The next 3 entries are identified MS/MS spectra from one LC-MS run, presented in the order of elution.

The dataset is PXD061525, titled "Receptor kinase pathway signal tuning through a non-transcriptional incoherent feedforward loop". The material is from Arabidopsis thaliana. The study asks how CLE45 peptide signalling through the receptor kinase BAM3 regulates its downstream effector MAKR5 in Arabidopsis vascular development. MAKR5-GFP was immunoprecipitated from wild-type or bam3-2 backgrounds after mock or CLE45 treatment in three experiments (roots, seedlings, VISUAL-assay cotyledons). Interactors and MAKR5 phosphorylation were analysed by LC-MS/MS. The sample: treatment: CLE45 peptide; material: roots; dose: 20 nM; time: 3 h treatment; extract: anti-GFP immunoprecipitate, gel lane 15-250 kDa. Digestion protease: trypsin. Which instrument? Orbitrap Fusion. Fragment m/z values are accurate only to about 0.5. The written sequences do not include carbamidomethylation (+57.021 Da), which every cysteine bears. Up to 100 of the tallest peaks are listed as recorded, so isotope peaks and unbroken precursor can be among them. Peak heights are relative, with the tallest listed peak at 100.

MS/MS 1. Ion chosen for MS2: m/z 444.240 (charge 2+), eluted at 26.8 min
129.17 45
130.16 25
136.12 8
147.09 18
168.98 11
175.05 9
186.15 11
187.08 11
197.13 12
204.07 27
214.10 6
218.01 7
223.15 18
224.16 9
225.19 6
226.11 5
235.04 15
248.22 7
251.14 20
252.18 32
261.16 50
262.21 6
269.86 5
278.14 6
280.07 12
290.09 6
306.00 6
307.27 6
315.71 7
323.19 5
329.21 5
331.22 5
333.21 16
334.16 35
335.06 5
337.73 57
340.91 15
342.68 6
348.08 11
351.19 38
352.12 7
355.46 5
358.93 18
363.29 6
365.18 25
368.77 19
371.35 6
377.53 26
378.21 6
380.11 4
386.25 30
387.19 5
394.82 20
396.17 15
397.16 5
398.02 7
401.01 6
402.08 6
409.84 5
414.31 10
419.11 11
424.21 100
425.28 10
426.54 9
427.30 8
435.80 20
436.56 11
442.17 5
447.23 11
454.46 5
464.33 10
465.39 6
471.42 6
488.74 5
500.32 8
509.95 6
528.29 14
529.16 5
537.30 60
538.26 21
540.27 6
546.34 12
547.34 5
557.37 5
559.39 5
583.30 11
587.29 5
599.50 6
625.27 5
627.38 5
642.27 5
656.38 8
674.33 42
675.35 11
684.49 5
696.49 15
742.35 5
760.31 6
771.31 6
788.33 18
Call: VNHLYGGK
Assignment confidence: 0.99
Assignments:
y1: 147.09
y2: 204.07
y3: 261.16
y4: 424.21
y5: 537.30
y6: 674.33
y6++: 337.73
y7: 788.33
y7++: 394.82
b2: 214.10
b3: 351.19
b4: 464.33
b5: 627.38
y1-H2O: 129.17
y2-NH3: 187.08
b2-NH3: 197.13
b3-H2O: 333.21
b3-NH3: 334.16
b4-NH3: 447.23
a3: 323.19
a2 or y2-H2O: 186.15
a6 or y6-H2O: 656.38
immonium Y: 136.12
b3 isotope: 352.12
y4 isotope: 425.28
y5 isotope: 538.26
y6 isotope: 675.35

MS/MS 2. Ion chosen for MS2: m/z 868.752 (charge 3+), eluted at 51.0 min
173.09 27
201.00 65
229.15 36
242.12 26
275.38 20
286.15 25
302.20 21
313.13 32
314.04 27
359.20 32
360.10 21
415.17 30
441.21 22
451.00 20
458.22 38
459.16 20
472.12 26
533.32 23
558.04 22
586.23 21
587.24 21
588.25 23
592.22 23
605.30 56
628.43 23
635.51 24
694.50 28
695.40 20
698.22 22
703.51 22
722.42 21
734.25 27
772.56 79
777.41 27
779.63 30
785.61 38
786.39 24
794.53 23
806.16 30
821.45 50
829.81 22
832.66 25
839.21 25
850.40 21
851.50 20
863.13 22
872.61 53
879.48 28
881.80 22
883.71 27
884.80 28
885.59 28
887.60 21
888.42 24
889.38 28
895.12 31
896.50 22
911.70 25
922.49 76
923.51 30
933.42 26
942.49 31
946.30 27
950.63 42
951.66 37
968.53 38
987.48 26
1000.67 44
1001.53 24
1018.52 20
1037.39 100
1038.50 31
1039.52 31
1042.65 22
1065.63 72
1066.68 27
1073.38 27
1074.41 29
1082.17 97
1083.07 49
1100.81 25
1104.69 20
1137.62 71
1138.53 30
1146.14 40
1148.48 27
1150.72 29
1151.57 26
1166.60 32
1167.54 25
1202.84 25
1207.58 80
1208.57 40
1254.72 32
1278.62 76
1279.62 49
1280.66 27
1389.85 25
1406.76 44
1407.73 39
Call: EALQYVDELHQAGIDTSEFPWR
Assignment confidence: 0.99
Assignments:
y3: 458.22
y5: 734.25
y6: 821.45
y7: 922.49
y8: 1037.39
y10: 1207.58
y11: 1278.62
y12: 1406.76
y13++: 772.56
y18++: 1082.17
y19++: 1146.14
y20++: 1202.84
b2: 201.00
y3-NH3: 441.21
a2: 173.09
a3: 286.15
b5-NH3 or y4-NH3: 588.25
y4 or b5: 605.30
y17++ or b18++: 1000.67
y7 isotope: 923.51
y8 isotope: 1038.50
y10 isotope: 1208.57
y11 isotope: 1279.62
y12 isotope: 1407.73

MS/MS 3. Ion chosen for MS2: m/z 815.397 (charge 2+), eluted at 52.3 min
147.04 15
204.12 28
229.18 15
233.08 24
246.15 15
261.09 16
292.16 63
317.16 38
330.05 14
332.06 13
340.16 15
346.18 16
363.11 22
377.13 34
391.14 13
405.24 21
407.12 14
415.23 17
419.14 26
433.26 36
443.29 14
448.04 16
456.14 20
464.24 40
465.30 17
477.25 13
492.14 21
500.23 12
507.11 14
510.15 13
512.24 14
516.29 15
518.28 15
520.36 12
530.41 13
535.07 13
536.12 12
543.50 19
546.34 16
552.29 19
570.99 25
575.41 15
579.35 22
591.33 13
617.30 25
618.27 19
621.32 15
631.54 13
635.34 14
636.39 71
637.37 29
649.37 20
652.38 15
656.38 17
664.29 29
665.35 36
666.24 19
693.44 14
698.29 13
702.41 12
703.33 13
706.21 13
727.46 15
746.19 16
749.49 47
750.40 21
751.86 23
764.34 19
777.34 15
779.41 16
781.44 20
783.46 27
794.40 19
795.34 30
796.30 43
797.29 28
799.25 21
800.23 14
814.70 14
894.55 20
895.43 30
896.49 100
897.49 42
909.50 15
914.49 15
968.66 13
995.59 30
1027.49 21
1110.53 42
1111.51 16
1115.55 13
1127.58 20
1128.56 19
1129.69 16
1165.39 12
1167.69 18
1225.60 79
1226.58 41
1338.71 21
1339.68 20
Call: SGM(ox)IDDVFIGDFLGK
Assignment confidence: 0.99
Assignments:
y1: 147.04
y2: 204.12
y3: 317.16
y4: 464.24
y5: 579.35
y6: 636.39
y7: 749.49
y8: 896.49
y9: 995.59
y10: 1110.53
y11: 1225.60
y12: 1338.71
b3: 292.16
b4: 405.24
b6: 635.34
b6-H2O: 617.30
a5: 492.14
y4 isotope: 465.30
y6 isotope: 637.37
y7 isotope: 750.40
y8 isotope: 897.49
y10 isotope: 1111.51
y11 isotope: 1226.58
y12 isotope: 1339.68